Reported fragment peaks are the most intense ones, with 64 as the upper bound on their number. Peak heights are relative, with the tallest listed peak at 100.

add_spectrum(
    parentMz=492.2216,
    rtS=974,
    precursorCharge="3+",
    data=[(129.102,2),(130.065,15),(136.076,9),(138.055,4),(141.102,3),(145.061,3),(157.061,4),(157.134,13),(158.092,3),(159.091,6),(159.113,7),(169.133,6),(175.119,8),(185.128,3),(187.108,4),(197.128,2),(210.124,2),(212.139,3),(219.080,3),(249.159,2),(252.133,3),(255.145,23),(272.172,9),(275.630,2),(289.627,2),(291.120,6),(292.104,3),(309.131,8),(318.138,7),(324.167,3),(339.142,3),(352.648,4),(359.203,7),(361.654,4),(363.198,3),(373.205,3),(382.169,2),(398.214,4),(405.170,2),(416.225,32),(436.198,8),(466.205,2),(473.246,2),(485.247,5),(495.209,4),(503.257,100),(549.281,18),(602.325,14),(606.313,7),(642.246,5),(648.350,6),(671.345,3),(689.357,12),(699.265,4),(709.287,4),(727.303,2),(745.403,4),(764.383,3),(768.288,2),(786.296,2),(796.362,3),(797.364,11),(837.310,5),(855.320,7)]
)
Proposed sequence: GNHWM[Oxidation]GSSVSGSPR - secure
PTMs: oxidation on M5
Calculated monoisotopic mass: 1473.6419 Da
Share of listed intensity explained: 62%
Bonds covered: 11 of 13
Taxon: Saccharomyces cerevisiae
Observed mass: 1473.643 Da
Order not shown by the fragments: G1-H3
Fragment matches: internal GS at 145.061 | y1-17 at 158.092 | immonium W at 159.091 | internal SV-28 at 159.113 | y1 at 175.119 | internal SV at 187.108 | y5^2 at 252.133 | y2-17 at 255.145 | y2 at 272.172 | b3-18 at 291.120 | b3-17 at 292.104 | b3 at 309.131 | y3 at 359.203 | y4-18 at 398.214 | y4 at 416.225 | y5-18 at 485.247 | b4 at 495.209 | y5 at 503.257 | y6 at 602.325 | b5 at 642.246 | y7-18 at 671.345 | y7 at 689.357 | b6 at 699.265 | b7-18 at 768.288 | b7 at 786.296 | b8-18 at 855.320

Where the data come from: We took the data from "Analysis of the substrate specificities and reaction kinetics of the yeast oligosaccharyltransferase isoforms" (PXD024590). The sample material stems from Saccharomyces cerevisiae. Sample details: strain: BY4742 derivative; material: purified oligosaccharyltransferase complex; genotype: OST3 complex only (ost6 deletion, OST3 overexpression, OST4-1D4 tag); extract: tryptic peptides, EndoH deglycosylated. Cleavage enzyme: trypsin. Instrument: Q Exactive; fragmentation: HCD.